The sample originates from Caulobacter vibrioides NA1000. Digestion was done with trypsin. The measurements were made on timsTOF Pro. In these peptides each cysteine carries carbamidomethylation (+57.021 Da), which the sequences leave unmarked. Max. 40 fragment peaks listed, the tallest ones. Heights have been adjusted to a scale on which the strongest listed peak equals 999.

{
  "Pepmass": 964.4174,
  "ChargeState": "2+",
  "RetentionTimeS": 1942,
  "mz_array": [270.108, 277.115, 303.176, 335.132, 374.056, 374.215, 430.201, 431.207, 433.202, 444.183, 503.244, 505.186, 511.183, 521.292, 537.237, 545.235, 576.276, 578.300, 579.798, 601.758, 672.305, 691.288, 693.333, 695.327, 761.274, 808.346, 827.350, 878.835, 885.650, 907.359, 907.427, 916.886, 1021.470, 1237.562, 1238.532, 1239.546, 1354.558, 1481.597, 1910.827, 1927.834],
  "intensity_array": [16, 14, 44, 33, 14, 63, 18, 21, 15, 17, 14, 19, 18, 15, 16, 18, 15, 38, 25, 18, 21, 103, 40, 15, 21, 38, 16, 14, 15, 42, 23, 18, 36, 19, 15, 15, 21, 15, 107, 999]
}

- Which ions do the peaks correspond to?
  - y2+, 303.18
- y3+, 374.22
- y4+, 521.29
- y5+, 578.30
- y6+, 693.33
- y7+, 808.35
- y8+, 907.43
- y10+, 1021.47
- y12+, 1237.56
- y14+, 1481.60
- b2+, 277.12
- b5+, 576.28
- b6+, 691.29
- b8+, 907.36
- p+, 1927.83

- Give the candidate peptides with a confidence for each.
  FEGLEDTDGGVDDGFAQR
ID confidence: 99%

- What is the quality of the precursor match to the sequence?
  A theoretical m/z of 964.4189 puts the error at -1.5 ppm.

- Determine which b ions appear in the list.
  b2, b5, b6 and b8.

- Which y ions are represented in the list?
  y2, y3, y4, y5, y6, y7, y8, y10, y12 and y14.